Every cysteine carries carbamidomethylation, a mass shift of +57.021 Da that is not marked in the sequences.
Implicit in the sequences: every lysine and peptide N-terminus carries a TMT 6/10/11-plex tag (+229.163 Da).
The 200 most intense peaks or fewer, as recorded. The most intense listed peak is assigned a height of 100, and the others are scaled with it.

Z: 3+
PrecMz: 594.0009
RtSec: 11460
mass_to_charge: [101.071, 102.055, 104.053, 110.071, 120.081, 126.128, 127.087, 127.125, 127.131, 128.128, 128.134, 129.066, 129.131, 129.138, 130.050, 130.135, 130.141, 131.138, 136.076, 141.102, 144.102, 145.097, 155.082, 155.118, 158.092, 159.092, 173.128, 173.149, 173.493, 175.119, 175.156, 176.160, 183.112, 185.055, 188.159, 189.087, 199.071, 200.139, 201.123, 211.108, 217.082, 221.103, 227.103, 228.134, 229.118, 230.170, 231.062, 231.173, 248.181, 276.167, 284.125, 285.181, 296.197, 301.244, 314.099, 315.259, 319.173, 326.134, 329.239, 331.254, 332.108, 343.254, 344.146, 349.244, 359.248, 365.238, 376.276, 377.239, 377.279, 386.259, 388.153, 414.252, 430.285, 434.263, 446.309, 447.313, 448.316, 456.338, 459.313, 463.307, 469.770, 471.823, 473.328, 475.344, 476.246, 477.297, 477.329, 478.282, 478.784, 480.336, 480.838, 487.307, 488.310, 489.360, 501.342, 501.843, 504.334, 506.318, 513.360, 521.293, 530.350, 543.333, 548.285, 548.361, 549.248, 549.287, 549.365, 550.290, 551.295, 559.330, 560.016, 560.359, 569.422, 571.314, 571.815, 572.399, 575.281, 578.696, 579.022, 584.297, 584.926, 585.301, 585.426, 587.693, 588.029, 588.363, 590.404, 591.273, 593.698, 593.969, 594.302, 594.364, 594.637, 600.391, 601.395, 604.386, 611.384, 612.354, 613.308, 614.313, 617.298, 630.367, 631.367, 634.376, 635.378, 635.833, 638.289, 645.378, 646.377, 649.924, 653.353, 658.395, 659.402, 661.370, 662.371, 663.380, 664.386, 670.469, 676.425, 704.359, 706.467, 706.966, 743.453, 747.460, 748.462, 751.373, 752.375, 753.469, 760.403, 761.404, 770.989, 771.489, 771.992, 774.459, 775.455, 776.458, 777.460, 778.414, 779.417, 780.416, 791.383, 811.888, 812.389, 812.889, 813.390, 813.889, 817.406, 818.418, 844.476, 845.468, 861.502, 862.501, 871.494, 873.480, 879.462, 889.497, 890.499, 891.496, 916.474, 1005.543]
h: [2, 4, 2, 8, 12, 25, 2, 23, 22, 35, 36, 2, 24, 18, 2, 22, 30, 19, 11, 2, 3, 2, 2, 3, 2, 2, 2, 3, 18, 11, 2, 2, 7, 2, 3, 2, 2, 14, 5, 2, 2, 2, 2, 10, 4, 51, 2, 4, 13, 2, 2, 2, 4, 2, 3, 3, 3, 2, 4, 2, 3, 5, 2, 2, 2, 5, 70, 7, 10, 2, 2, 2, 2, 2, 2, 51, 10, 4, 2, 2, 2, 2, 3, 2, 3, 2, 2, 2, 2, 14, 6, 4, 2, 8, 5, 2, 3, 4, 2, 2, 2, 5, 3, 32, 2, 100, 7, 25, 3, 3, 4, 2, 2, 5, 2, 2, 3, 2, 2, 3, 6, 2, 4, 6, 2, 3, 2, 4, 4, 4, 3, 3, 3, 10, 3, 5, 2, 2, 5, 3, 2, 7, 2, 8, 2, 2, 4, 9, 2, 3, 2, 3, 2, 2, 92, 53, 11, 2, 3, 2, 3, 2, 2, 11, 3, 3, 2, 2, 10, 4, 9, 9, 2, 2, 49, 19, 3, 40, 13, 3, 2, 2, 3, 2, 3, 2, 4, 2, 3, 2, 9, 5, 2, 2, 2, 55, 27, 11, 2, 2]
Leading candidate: FGDLLNIDDTAK
Assignment confidence: 99%
Chemical formula: C74[13C]8H132N16[15N]2O25; Share of listed intensity explained: 71%; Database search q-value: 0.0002; Stretches of unproven order: none
Assignments:
  376.28 y1
  447.31 y2
  548.36 y3
  778.41 y5
  1005.54 y7
  377.24 b1
  434.26 b2
  549.29 b3
  662.37 b4
  775.46 b5
  889.50 b6
  359.25 y1-NH3
  430.29 y2-NH3
  530.35 y3-H2O
  645.38 y4-H2O
  760.40 y5-H2O
  873.48 y6-H2O
  871.49 b6-H2O
  349.24 a1
  521.29 a3
  634.38 a4
  747.46 a5
  861.50 a6
  890.50 precursor 2+
  189.09 int(DT-CO)
  199.07 int(DT-H2O)
  200.14 int(LN-CO)
  201.12 int(DL-CO)
  217.08 int(DT)
  228.13 int(LN)
  229.12 int(DL)
  231.06 int(DD)
  314.10 int(DDT-H2O)
  332.11 int(DDT)
  344.15 int(IDD)
  120.08 imm. F
  230.17 cleaved tag
  126.13 reporter
  127.13 reporter
  127.13 reporter
  128.13 reporter
  128.13 reporter
  129.13 reporter
  129.14 reporter
  130.14 reporter
  130.14 reporter
  131.14 reporter
  231.17 cleaved tag isotope
  377.28 y1 isotope
  448.32 y2 isotope
  549.37 y3 isotope
  550.29 b3 isotope
  551.30 b3 2nd isotope
  635.38 a4 isotope
  646.38 y4-H2O isotope
  663.38 b4 isotope
  664.39 b4 2nd isotope
  748.46 a5 isotope
  761.40 y5-H2O isotope
  776.46 b5 isotope
  777.46 b5 2nd isotope
  779.42 y5 isotope
  780.42 y5 2nd isotope
  862.50 a6 isotope

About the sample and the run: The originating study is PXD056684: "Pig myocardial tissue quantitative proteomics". The biological source of the sample is Sus scrofa domesticus. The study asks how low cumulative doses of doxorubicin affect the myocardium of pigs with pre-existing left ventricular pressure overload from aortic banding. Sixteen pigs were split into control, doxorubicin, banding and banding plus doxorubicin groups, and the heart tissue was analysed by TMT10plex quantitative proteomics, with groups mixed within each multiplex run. The sample: strain: Large White; material: myocardial tissue. Digestion was done with trypsin. How were the spectra acquired? On Orbitrap Fusion, using HCD.